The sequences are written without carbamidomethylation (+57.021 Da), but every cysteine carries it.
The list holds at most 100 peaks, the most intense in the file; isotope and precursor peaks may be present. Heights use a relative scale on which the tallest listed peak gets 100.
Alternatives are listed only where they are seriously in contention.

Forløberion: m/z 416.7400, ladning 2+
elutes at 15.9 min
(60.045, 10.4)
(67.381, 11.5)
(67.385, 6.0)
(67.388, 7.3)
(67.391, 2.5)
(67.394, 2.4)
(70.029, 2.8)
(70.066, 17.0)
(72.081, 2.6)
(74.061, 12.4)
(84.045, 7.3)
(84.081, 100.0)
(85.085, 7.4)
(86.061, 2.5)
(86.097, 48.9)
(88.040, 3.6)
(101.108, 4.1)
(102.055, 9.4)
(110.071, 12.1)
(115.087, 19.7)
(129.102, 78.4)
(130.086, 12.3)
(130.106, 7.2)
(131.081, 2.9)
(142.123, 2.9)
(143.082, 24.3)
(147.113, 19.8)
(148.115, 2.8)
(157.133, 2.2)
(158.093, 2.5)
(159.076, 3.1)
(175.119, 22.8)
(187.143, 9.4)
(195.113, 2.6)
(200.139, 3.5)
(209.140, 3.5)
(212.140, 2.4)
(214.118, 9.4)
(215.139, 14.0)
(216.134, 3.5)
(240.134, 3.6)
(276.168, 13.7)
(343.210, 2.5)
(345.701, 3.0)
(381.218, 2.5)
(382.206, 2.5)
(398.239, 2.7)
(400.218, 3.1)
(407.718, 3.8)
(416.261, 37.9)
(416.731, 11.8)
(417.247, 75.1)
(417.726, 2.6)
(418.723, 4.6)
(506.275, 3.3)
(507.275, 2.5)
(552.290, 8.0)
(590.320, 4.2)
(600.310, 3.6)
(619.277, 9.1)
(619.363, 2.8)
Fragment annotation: 147.113 [y1], 506.275 [y4], 619.363 [y5], 345.701 [y6++], 381.218 [y7++], 143.082 [b2], 214.118 [b3], 398.239 [b5], 129.102 [y1-H2O], 130.086 [y1-NH3], 115.087 [a2], 84.081 [imm. K-NH3], 86.097 [imm. L/I], 101.108 [imm. K], 85.085 [imm. K-NH3 isotope], 130.106 [y1-H2O isotope], 148.115 [y1 isotope]
Top candidate: AAALACKK (confidence 99%)
PTMs: only the fixed ones; Chemical formula: C35H65N11O10S; From protein: ATP-dependent RNA helicase DHX30 (DHX30, Q7L2E3); Taxon: Homo sapiens

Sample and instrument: The biological material was derived from Homo sapiens. The study derivatised the antileukemic sesquiterpene lactone micheliolide by engineered P450 C–H hydroxylation and used the resulting biotinylated affinity probes to profile its protein targets in leukemia cells. Cell lysates were pre-treated with micheliolide (competition control) or DMSO, then pulled down with each probe in triplicate and analysed by proteomics. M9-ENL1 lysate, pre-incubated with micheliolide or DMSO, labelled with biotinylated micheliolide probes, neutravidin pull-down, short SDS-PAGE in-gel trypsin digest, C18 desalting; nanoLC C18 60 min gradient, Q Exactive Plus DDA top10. Conditions of this sample: strain: M9-ENL1; material: cell lysate; extract: neutravidin pull-down with biotinylated micheliolide probe. The enzyme used for digestion was trypsin. The spectra come from Q Exactive Plus, and fragmentation was by HCD.